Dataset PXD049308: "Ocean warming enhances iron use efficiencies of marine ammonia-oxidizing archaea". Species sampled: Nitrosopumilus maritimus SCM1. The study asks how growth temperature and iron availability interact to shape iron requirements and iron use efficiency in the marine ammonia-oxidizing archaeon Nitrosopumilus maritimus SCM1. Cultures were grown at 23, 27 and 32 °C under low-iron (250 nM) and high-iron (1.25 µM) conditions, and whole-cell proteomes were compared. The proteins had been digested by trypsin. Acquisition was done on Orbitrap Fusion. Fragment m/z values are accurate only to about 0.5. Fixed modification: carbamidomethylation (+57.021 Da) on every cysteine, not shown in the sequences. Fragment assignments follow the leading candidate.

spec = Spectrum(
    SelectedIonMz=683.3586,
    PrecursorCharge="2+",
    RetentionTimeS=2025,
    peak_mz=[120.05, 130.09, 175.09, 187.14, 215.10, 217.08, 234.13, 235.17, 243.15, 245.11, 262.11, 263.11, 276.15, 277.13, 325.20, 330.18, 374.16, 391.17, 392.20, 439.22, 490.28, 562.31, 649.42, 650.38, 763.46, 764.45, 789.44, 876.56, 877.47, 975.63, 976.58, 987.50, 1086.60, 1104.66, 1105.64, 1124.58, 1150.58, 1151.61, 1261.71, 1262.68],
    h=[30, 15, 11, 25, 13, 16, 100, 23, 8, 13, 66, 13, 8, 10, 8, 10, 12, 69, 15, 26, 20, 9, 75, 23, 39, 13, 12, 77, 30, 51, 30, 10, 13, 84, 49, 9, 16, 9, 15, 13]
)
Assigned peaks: 120.05 [immonium F]; 130.09 [y1-NH3]; 234.13 [a2]; 245.11 [b2-NH3]; 262.11 [b2]; 276.15 [y2]; 325.20 [y5(2+)]; 374.16 [b3-NH3]; 391.17 [b3]; 392.20 [b3 isotope]; 439.22 [y3]; 490.28 [b4]; 649.42 [y5]; 650.38 [y5 isotope]; 763.46 [y6]; 764.45 [y6 isotope]; 876.56 [y7]; 877.47 [y7 isotope]; 975.63 [y8]; 976.58 [y8 isotope]; 1086.60 [y9-H2O]; 1104.66 [y9]; 1105.64 [y9 isotope]
Shortlist:
#1 NFEVINPLYEK: 99%
Chemical formula: C64H96N14O19 | Calculated mass: 1364.6976 Da | Mass error: +3.7 ppm | Bond coverage: 7 of 10 | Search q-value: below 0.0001 | Protein match: Uncharacterized protein (Nmar_1328, A9A2I5) | Position in protein: 470-480 | Taxon: Nitrosopumilus maritimus | Neutral mass: 1364.703 Da | Residues the ladder does not order: N1-F2, P7-L8, E10-K11